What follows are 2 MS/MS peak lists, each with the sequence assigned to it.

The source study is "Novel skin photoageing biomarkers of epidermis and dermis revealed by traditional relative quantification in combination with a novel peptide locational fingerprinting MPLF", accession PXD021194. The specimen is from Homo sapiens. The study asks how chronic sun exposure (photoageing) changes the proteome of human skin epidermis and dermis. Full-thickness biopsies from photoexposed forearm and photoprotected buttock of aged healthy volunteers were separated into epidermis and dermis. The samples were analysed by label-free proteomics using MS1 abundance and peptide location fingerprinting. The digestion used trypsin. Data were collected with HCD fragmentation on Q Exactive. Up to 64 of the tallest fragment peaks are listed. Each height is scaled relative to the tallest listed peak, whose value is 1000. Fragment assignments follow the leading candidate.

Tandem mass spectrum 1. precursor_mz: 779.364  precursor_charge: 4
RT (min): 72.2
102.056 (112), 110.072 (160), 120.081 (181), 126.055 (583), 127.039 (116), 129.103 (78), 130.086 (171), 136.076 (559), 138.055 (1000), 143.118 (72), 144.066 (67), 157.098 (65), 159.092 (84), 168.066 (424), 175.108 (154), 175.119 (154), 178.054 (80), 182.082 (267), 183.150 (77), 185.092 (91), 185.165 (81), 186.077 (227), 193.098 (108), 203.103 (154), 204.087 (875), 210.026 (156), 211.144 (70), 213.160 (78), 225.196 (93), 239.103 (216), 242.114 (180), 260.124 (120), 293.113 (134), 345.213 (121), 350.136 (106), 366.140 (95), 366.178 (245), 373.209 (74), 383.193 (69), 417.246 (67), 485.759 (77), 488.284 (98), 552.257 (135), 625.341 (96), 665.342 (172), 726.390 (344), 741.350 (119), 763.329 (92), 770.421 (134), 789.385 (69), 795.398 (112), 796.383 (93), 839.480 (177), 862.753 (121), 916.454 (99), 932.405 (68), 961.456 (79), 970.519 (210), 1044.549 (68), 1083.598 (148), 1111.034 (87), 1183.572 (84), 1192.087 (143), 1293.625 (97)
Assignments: y1 175.119 | y3 417.246 | y4 488.284 | y5 625.341 | y6 726.390 | y7 839.480 | y8 970.519 | y8^2 485.759 | y9 1083.598 | y16^2 916.454 | b3 366.178 | b4 552.257 | b5 665.342 | b6 796.383 | oxonium HexNAc fragment 138.055 | oxonium HexNAc fragment 144.066 | oxonium HexNAc-2H2O 168.066 | oxonium HexNAc-H2O 186.077 | oxonium HexNAc 204.087 | oxonium HexHexNAc 366.140 | Y1^3 862.753 | Y0^2 1192.087 | Y1^2 1293.625 | immonium E 102.056 | immonium H 110.072 | immonium W 159.092
Suggested sequence: LDHWLMSN[Glycan:HexNAc2Hex2]SSELMITHALER as its M+1 isotope
Confidence: high, 90%
Modified residues: an N-glycan of composition HexNAc2Hex2 on N8
Share of listed intensity explained: 52%
From protein: Proactivator polypeptide-like 1 (PSAPL1, Q6NUJ1)

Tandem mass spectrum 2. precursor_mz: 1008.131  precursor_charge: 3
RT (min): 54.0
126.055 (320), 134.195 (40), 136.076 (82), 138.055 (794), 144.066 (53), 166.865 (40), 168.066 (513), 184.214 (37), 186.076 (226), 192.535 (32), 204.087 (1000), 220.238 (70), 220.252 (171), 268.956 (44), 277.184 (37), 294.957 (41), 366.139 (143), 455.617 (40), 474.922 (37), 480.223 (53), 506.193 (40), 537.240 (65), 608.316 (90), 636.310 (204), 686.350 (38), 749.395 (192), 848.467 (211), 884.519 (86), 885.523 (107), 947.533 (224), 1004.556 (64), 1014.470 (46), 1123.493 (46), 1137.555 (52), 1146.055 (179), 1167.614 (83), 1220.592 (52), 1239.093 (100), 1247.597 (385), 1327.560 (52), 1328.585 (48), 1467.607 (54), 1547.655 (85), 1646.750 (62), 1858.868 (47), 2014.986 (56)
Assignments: b4 480.223 | b5 537.240 | b6 636.310 | b7 749.395 | b8 848.467 | b9 947.533 | b10 1004.556 | b11 1167.614 | b13^2 686.350 | y13-NH3 1327.560 | a6 608.316 | oxonium HexNAc fragment 138.055 | oxonium HexNAc fragment 144.066 | oxonium HexNAc-2H2O 168.066 | oxonium HexNAc-H2O 186.076 | oxonium HexNAc 204.087 | oxonium HexHexNAc 366.139 | Y0^2 1146.055 | Y1^2 1247.597 | immonium Y 136.076
Suggested sequence: NLDHGVLVVGYGFEGANSN[Glycan:HexNAc2Hex2]NSK as its M+1 isotope
Confidence: high, 90%
Modified residues: an N-glycan of composition HexNAc2Hex2 on N19
Share of listed intensity explained: 72%
From protein: Cathepsin L2 (CTSV, O60911)